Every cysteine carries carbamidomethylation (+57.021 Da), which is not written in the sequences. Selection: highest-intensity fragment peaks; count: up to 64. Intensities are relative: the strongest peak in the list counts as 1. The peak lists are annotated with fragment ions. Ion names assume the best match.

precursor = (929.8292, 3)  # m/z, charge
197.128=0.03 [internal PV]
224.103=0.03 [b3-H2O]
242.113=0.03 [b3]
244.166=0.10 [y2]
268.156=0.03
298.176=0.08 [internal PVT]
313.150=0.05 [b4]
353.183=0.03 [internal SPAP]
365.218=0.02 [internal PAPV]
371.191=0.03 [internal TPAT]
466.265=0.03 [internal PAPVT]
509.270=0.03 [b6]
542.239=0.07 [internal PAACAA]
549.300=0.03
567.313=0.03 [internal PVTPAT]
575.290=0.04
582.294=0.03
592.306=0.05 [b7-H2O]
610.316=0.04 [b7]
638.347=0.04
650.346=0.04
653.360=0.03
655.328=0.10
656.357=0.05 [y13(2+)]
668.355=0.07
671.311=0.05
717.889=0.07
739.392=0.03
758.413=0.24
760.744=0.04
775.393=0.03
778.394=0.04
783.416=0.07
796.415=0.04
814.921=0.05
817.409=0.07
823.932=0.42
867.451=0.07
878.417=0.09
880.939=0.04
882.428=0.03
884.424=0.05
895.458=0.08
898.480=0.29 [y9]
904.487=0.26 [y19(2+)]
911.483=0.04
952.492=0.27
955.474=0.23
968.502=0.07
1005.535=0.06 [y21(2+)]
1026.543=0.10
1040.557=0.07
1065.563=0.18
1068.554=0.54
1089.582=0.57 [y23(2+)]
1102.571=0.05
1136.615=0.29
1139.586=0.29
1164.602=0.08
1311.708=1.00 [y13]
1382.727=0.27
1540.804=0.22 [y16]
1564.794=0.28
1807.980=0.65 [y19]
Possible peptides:
1) GSPAPVTPATTPVASAAPSTKPAACAAIPK	very likely, 90%
Calculated mass: 2786.4637 Da
Precursor mass error: +0.8 ppm
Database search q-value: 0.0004
Protein: Uncharacterized protein (PPAR00522_LOCUS8951, A0A7S0UYQ6)
Precursor neutral mass: 2786.466 Da
Residues the ladder does not order: G1-P3, P5-V6, P8-A9, P12-A14, S15-A17, P18-K21, P22-I28, P29-K30

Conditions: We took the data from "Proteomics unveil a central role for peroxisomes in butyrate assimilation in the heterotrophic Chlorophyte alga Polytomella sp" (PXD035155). Material from Polytomella sp. SAG 198.80 was analysed. Total cell proteins stacked in 12% SDS-PAGE, in-gel trypsin digestion; nanoLC-MS/MS on Ultimate 3000 RSLCnano with C18 column (80 min gradient) and Q Exactive HF; label-free MS1 quantification. Sample conditions: strain: SAG 198.80; material: cells; medium: HBP medium with butyrate (1 gC/L); time: exponential growth phase. Enzyme used for proteolysis: trypsin. Spectra were acquired on Q Exactive HF.